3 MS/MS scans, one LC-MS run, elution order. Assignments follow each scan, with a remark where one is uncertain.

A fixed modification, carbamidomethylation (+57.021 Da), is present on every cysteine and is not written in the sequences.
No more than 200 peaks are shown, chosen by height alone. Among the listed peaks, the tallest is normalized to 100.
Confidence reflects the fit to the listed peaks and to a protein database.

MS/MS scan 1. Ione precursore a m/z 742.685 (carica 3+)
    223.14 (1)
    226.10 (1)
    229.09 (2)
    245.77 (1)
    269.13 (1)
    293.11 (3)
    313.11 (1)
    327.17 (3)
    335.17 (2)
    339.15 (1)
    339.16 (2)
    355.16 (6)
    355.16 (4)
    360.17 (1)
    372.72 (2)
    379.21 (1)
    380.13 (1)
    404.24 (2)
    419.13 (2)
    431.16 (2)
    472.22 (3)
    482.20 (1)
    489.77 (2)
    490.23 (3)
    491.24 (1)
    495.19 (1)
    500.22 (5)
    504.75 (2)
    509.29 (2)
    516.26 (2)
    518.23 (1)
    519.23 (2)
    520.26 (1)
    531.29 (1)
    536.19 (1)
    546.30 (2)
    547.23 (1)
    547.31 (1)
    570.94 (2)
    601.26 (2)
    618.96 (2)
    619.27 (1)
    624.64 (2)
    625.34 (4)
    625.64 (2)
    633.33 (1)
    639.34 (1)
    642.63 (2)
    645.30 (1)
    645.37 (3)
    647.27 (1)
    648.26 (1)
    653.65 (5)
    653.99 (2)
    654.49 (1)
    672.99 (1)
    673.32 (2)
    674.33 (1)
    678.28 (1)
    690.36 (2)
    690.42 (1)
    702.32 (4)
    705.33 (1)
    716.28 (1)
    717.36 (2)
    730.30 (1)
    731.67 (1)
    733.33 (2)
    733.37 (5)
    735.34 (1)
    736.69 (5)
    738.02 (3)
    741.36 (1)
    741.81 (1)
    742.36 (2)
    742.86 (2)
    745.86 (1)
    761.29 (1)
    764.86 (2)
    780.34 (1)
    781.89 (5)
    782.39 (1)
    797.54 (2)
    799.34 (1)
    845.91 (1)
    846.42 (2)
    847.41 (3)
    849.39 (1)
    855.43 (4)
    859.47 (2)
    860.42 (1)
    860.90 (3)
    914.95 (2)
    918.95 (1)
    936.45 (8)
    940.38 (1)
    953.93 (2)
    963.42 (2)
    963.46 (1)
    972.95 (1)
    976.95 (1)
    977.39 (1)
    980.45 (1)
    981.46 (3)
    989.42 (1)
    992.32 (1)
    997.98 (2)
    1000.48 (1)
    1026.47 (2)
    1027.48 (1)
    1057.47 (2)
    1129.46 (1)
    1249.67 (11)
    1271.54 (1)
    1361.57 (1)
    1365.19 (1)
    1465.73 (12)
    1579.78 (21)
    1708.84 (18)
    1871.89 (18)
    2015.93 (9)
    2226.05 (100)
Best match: IN(-nh3)GSYENSESFRDVVKNER (more likely than not)
Ions assigned: 327.17 = a4 | 355.16 = b4 | 372.72 = y6^2 | 490.23 = a5 | 500.22 = b5-H2O | 518.23 = b5 | 546.30 = y4 | 547.31 = y4 M+1 | 625.34 = y10^2 | 645.37 = y5 | 647.27 = b6 | 653.65 = y16^3 | 653.99 = y16^3 M+1 | 733.37 = y12^2 | 736.69 = precursor-H2O^3 | 781.89 = y13-NH3^2 | 782.39 = y13-NH3^2 M+1 | 845.91 = y14-H2O^2 | 846.42 = y14-NH3^2 | 859.47 = y7 | 936.45 = y15^2 | 977.39 = b9 | 1026.47 = b18^2 | 1249.67 = y10 | 1465.73 = y12 | 1579.78 = y13 | 1708.84 = y14 | 1871.89 = y15 | 2015.93 = y17 | 2226.05 = precursor

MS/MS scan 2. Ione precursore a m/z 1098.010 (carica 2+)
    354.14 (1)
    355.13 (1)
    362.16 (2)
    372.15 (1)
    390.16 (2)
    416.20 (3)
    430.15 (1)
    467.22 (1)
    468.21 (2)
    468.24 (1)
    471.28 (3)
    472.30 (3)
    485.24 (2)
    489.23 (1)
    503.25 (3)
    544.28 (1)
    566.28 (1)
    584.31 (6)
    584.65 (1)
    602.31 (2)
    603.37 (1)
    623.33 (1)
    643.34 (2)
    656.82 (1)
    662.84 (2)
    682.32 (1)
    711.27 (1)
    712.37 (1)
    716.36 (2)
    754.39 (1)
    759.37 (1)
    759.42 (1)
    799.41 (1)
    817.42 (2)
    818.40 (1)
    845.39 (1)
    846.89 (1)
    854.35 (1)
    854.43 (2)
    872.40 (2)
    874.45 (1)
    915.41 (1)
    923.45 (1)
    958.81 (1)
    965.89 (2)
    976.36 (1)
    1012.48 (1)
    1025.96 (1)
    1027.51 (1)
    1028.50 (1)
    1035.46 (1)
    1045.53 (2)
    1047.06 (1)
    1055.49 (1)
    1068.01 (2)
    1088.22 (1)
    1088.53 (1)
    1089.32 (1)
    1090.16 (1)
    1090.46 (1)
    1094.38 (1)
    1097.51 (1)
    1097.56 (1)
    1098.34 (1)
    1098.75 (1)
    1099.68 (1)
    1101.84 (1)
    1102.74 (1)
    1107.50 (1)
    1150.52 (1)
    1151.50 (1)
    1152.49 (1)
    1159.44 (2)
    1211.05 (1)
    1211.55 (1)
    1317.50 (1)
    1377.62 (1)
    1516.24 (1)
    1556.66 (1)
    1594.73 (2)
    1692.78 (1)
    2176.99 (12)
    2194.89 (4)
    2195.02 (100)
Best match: SSGTGIVNTDIDYNN(deam)GDPNIK (more likely than not); alternatively SSGTGIVNTDIDYN(deam)NGDPNIK (less likely)
Ions assigned, assuming the first: 362.16 = a5 | 372.15 = b5-H2O | 390.16 = b5 | 471.28 = y4 | 485.24 = b6-H2O | 503.25 = b6 | 584.31 = b7-H2O | 602.31 = b7 | 643.34 = y6 | 716.36 = b8 | 799.41 = b9-H2O | 817.42 = b9 | 846.89 = y15^2 | 872.40 = y8 | 915.41 = b10-NH3 | 1027.51 = b11-H2O | 1028.50 = b11-NH3 | 1035.46 = y9 | 1045.53 = b11 | 1692.78 = y15

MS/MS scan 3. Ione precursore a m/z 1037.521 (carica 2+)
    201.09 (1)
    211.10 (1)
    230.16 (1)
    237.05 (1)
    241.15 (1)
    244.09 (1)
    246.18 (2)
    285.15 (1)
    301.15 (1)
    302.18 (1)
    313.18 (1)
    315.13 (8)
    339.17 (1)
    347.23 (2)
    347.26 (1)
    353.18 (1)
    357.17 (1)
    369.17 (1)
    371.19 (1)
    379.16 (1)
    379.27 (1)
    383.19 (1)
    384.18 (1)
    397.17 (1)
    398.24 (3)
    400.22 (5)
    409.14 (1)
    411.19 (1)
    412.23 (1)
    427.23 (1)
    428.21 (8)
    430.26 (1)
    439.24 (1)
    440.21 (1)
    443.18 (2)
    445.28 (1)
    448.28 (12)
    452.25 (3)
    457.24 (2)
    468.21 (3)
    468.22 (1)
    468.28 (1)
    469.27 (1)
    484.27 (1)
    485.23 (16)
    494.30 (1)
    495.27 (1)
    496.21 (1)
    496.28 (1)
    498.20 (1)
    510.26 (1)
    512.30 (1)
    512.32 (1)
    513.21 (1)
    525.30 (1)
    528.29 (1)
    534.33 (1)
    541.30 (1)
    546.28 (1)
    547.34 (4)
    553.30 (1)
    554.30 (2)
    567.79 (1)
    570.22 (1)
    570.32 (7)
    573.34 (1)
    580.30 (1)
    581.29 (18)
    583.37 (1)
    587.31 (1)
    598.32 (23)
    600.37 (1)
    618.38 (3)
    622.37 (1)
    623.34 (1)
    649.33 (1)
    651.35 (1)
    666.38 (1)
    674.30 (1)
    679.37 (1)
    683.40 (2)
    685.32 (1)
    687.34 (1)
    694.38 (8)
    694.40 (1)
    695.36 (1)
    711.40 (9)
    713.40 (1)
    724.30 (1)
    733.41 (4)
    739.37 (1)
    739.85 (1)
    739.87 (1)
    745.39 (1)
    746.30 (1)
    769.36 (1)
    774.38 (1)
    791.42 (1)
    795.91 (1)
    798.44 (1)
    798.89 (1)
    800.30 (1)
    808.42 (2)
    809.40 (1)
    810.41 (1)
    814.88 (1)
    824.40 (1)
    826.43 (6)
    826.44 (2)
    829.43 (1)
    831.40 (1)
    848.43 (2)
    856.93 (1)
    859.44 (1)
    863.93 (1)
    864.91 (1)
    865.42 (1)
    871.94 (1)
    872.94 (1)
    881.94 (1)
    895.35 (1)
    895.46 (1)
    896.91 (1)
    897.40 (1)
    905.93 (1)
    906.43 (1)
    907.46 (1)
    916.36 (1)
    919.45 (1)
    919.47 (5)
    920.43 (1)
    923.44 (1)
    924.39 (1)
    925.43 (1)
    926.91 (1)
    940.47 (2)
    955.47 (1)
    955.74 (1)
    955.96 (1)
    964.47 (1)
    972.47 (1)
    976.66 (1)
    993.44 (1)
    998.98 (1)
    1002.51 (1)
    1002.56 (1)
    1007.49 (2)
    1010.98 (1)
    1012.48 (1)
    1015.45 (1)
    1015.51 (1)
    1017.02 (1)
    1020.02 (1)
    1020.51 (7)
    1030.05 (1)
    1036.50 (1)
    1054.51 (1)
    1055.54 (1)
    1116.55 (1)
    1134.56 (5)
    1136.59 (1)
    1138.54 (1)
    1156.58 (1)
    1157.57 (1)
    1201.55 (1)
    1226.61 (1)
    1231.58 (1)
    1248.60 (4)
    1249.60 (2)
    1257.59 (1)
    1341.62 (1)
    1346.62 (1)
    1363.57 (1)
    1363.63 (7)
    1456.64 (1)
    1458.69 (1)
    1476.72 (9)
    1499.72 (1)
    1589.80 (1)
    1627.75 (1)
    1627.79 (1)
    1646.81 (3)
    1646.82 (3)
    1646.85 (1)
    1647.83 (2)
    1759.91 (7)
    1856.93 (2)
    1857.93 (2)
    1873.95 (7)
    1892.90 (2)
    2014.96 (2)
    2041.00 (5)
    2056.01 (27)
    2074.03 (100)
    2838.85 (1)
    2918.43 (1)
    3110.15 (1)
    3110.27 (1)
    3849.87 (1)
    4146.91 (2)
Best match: AENLGILDNNTADDAVTTVK (almost certain)
Chemical formula: C86H144N24O35
Calculated monoisotopic mass: 2073.0226 Da
Backbone bonds with an ion: 17 of 19
Ions assigned: 201.09 = b2 | 246.18 = y2 | 285.15 = int NLG | 315.13 = b3 | 347.23 = y3 | 398.24 = int NLGI | 400.22 = a4 | 411.19 = b4-NH3 | 428.21 = b4 | 430.26 = y4-H2O | 448.28 = y4 | 457.24 = a5 | 468.21 = b5-NH3 | 485.23 = b5 | 547.34 = y5 | 567.79 = y11^2 | 570.32 = a6 | 580.30 = b6-H2O | 581.29 = b6-NH3 | 598.32 = b6 | 600.37 = y6-H2O | 618.38 = y6 | 694.38 = b7-NH3 | 711.40 = b7 | 733.41 = y7 | 798.44 = a8 | 808.42 = b8-H2O | 809.40 = b8-NH3 | 810.41 = b8-NH3 M+1 | 826.43 = b8 | 831.40 = y8-NH3 | 848.43 = y8 | 871.94 = y17-NH3^2 | 919.47 = y9 | 923.44 = b9-NH3 | 940.47 = b9 | 1002.51 = y10-H2O | 1020.51 = y10 | 1054.51 = b10 | 1116.55 = y11-H2O | 1134.56 = y11 | 1138.54 = b11-NH3 | 1226.61 = b12 | 1231.58 = y12-NH3 | 1248.60 = y12 | 1249.60 = y12 M+1 | 1341.62 = b13 | 1346.62 = y13-NH3 | 1363.63 = y13 | 1456.64 = b14 | 1458.69 = y14-H2O | 1476.72 = y14 | 1589.80 = y15 | 1646.82 = y16 | 1647.83 = y16 M+1 | 1759.91 = y17 | 1856.93 = y18-NH3 | 1857.93 = y18-NH3 M+1 | 1873.95 = y18 | 2074.03 = precursor

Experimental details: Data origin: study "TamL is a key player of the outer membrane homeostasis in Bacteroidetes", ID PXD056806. The sample analysed here came from Flavobacterium johnsoniae. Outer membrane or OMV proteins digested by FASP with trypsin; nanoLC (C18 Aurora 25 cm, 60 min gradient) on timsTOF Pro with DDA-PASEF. Proteins were cut into peptides with trypsin. Source instrument: timsTOF Pro.